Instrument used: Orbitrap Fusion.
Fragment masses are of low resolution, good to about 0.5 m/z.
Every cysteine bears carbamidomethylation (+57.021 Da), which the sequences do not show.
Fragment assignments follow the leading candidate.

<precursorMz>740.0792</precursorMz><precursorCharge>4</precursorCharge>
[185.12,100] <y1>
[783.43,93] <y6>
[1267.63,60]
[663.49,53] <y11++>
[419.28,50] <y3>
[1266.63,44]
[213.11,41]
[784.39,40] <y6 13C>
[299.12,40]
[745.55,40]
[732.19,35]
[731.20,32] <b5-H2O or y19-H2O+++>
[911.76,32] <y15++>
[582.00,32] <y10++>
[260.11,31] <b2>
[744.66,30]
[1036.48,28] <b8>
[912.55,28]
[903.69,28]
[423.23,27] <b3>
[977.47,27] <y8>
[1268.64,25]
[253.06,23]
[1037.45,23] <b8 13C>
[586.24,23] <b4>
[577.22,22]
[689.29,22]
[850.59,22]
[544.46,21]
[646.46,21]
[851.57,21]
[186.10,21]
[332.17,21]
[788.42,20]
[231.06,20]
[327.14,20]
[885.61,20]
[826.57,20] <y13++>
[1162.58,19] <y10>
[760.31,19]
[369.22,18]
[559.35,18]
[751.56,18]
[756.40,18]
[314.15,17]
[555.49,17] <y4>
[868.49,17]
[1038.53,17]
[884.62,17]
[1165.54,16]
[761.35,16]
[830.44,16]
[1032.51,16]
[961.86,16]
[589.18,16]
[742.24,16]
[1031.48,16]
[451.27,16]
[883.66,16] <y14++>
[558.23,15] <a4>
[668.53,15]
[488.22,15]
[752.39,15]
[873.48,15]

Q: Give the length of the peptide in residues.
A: It contains 24 residues.

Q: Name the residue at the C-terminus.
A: Arginine, symbol R.

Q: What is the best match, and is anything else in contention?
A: VCYYYDGDVGNYYYGQGHPMK[+8.0142]PHR[+10.0083] 0.99